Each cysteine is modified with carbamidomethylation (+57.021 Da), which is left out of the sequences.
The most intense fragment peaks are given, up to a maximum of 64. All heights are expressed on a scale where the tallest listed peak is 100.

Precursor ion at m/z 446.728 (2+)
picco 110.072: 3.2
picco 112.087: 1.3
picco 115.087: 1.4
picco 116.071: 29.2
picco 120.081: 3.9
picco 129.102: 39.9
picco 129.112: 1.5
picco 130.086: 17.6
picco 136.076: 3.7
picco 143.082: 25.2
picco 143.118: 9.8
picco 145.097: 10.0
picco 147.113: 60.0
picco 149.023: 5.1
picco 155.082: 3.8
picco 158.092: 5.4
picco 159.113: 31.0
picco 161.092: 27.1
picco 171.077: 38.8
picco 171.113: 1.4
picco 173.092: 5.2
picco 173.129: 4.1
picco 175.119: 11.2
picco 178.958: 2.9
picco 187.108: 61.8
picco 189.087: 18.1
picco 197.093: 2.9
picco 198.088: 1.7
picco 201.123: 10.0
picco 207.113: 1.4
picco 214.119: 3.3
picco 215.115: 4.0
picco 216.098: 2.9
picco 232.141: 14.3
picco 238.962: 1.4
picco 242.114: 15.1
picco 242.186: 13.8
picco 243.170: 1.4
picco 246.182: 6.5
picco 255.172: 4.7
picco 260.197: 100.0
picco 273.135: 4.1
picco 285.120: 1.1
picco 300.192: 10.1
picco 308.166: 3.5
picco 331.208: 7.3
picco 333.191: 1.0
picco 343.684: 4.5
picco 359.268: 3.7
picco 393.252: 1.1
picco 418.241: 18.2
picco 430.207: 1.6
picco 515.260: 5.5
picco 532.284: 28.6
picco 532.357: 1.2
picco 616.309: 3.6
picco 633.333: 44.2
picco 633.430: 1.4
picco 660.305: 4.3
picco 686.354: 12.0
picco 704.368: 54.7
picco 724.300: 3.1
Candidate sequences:
#1 STATNSVGR (prob. 99%)
Molecular formula: C34H61N13O15 | Monoisotopic mass: 891.4410 Da | Cleavages seen: 7 of 8 | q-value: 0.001 | Precursor neutral mass: 891.441 Da | Residues whose order the peaks leave open: S1-T2
Annotation:
immonium R-NH3: 112.087
immonium R: 129.112
y1-NH3: 158.092
a2: 161.092
b2-H2O: 171.077
y1: 175.119
b2: 189.087
y2-NH3: 215.115
y2: 232.141
b3-H2O: 242.114
y6-H2O++: 308.166
y3: 331.208
y7-H2O++: 343.684
y4: 418.241
y5-NH3: 515.260
y5: 532.284
y6-NH3: 616.309
y6: 633.333
y7-H2O: 686.354
y7: 704.368

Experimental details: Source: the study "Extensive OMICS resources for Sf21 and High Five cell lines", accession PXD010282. The study's record names Spodoptera frugiperda and Trichoplusia ni. Experimental condition: strain: Sf21; material: cells; extract: tryptic peptides, high pH reversed-phase prefractionated; method: MaxQuant Andromeda peak list, HCD FTMS. Cleavage enzyme: trypsin. The software merged each recognised isotope cluster into one peak at charge 1.